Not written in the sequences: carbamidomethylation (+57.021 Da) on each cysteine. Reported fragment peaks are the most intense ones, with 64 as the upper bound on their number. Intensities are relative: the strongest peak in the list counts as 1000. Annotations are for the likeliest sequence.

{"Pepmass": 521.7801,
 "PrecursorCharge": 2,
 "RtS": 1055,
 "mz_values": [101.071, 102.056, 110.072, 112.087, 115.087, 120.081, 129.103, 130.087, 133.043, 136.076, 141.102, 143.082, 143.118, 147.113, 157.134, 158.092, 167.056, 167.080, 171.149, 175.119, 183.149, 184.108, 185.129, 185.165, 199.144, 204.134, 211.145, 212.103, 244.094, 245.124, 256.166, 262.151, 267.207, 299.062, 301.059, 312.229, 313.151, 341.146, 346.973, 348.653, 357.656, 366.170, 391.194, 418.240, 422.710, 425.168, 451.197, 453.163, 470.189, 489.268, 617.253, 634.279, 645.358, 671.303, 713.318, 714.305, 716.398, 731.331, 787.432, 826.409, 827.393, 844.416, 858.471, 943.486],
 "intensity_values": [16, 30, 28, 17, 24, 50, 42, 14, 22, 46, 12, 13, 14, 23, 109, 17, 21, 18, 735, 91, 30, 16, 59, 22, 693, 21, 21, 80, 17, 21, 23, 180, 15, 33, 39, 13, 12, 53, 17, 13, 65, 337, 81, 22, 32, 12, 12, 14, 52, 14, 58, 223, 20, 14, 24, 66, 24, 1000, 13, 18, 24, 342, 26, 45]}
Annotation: 102.056 (imm(E)), 112.087 (imm(R-NH3)), 158.092 (y1-NH3), 171.149 (a2), 175.119 (y1), 183.149 (internal LP-CO), 184.108 (internal PN-CO), 199.144 (b2), 211.145 (internal LP), 212.103 (internal PN), 244.094 (internal NE), 245.124 (y2-NH3), 262.151 (y2), 312.229 (b3), 341.146 (internal PNE), 357.656 (y6-NH3^2), 366.170 (y6^2), 391.194 (y3), 422.710 (y7^2), 470.189 (internal PNEE), 617.253 (y5-NH3), 634.279 (y5), 713.318 (y6-H2O), 714.305 (y6-NH3), 731.331 (y6), 826.409 (y7-H2O), 827.393 (y7-NH3), 844.416 (y7), 943.486 (y8)
Possible sequences: {"VVLPNEESR": "99%"}
Molecular formula: C44H75N13O16
Calculated monoisotopic mass: 1041.5455 Da
Precursor error: +0.2 ppm
Explained intensity: 83%
Backbone bonds with an ion: 7 of 8
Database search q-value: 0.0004
Neutral mass: 1041.546 Da
Residues the ladder does not order: N5-E6

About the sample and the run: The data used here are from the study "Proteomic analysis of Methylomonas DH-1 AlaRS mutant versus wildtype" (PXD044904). The sample derives from Methylomonas sp. Cell lysate proteins (100 µg) in TEAB reduced with DTT, alkylated with IAA, trypsin-digested, desalted on Oasis HLB; nanoLC on PepMap C18 50 cm, 130 min gradient; Q Exactive Plus positive mode, data-dependent top 12. Conditions of this sample: strain: DH-1; material: cells; medium: nitrate mineral salts medium with 20% methane. Protease used: trypsin. Acquired on Q Exactive Plus with HCD.